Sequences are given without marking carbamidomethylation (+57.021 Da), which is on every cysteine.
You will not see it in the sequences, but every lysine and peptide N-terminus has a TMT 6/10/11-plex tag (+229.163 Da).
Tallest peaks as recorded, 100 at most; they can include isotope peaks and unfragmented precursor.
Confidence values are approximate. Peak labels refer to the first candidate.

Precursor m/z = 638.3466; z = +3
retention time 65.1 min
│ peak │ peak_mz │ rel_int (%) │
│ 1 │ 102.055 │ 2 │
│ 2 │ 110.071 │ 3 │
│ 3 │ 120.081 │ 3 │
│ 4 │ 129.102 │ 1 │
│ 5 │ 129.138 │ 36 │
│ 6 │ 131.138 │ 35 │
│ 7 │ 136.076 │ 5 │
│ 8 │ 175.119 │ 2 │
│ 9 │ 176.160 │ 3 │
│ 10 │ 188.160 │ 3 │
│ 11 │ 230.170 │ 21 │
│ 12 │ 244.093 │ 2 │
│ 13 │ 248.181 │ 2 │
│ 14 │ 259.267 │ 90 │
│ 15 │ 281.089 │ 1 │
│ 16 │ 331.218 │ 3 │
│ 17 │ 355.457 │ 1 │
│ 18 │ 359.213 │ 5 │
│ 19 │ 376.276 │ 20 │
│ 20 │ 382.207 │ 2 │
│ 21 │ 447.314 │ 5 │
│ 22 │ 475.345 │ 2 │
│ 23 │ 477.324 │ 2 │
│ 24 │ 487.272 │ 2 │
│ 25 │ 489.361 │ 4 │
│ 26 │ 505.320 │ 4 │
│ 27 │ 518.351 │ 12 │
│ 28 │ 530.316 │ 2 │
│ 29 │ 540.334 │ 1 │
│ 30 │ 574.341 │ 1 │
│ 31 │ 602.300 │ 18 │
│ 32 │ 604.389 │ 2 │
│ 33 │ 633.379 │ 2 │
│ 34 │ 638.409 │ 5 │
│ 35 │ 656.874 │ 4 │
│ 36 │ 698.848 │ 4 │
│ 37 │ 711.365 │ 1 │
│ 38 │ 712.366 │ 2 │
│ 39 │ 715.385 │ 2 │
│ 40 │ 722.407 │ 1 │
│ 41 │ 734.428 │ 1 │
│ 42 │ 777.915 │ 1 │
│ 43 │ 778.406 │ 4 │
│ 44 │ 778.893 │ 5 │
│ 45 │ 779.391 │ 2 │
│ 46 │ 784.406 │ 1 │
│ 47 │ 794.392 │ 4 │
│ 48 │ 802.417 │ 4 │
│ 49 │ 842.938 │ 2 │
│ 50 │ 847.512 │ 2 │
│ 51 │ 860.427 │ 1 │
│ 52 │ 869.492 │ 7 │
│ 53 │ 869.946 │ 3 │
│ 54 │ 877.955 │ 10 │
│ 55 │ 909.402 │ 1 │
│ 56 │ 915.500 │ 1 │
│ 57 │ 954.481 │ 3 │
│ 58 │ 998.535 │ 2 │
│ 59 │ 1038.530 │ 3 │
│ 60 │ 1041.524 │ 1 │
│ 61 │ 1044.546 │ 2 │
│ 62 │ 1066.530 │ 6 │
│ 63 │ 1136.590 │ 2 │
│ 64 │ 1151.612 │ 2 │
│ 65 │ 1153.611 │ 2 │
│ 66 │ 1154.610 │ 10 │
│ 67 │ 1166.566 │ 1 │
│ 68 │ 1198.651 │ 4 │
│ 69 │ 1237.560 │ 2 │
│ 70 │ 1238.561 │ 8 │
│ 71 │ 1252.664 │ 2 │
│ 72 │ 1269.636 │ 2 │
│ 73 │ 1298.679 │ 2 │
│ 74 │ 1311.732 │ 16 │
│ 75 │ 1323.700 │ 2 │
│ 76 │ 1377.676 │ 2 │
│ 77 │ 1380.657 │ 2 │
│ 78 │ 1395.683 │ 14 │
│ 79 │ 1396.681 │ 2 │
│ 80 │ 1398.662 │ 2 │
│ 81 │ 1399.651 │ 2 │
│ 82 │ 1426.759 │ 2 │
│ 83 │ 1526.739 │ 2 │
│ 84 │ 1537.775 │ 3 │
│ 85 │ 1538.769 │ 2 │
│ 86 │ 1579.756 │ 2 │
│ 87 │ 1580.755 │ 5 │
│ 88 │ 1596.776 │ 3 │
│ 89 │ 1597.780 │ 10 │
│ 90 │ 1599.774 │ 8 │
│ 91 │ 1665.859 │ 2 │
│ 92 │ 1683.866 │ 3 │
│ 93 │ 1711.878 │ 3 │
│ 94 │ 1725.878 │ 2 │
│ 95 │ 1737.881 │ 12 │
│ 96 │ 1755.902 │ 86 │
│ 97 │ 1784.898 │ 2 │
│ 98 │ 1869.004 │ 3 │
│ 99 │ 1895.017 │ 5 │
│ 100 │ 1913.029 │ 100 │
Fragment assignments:
376.276: y1 +K
447.314: y2 +A
518.351: y3 +A
633.379: y4 +D
734.428: y5 +T
847.512: y6 +L
998.535: y7 +E[+21.9819]
1198.651: y9 +SI
1311.732: y10 +L
1426.759: y11 +D
777.915: y12 2+ +Q
359.213: b1 +E
487.272: b2 +Q
602.300: b3 +D
715.385: b4 +L
802.417: b5 +S
915.500: b6 +I
1066.530: b7 +E[+21.9819]
1395.683: b10 +LTD
784.406: b5-H2O
1377.676: b10-H2O
331.218: a1
1038.530: a7
1913.029: precursor
102.055: imm. E
230.170: tag ion
129.138: reporter ion
131.138: reporter ion
1396.681: b10 isotope
Rank 1: EQDLSIELTDAAK, carrying a sodium ion in place of a proton (+21.982 Da) at an undetermined site 0.90
Measured neutral mass: 1912.018 Da

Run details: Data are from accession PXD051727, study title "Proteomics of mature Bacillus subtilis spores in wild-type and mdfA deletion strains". Taxon: Bacillus subtilis PY79. Experimental condition: strain: PY79; material: mature spores; extract: high pH reversed-phase peptide fraction; fraction: 1. Digestion enzyme: trypsin. Instrument of acquisition: Orbitrap Fusion.